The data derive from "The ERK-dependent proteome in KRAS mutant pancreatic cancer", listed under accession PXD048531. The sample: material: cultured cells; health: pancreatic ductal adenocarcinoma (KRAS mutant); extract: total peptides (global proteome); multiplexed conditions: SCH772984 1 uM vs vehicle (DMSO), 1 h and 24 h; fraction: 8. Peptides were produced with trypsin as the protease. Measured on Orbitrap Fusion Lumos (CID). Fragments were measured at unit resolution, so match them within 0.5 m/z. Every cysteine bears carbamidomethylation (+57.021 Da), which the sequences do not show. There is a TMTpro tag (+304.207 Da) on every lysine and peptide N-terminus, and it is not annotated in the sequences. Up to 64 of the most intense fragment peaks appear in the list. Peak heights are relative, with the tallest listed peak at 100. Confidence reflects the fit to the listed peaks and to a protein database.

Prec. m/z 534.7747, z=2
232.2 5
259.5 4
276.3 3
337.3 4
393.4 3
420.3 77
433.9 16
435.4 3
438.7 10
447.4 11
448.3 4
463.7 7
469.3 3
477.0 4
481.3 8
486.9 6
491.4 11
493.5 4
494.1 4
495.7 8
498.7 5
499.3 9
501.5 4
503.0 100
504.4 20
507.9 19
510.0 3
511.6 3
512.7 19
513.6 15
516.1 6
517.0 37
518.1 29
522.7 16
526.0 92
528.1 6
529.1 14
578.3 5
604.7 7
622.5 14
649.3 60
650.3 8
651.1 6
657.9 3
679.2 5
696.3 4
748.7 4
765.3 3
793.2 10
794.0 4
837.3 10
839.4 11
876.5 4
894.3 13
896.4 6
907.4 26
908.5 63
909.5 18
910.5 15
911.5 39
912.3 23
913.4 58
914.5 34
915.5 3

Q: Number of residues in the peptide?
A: It contains 7 residues.

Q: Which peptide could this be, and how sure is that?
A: DAMGNTR [95%]

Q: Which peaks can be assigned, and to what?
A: 276.3: y2, 447.4: y4, 578.3: y5, 649.3: y6, 420.3: b1, 491.4: b2, 622.5: b3, 876.5: b6-18, 526.0: parent-18^2, 448.3: y4+i, 650.3: y6+i

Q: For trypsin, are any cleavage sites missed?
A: It has none.

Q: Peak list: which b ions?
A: b1, b2 and b3.

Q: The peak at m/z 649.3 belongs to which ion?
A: That peak, m/z 649.3, is y6: the last 6 residues (AMGNTR), charge 1+.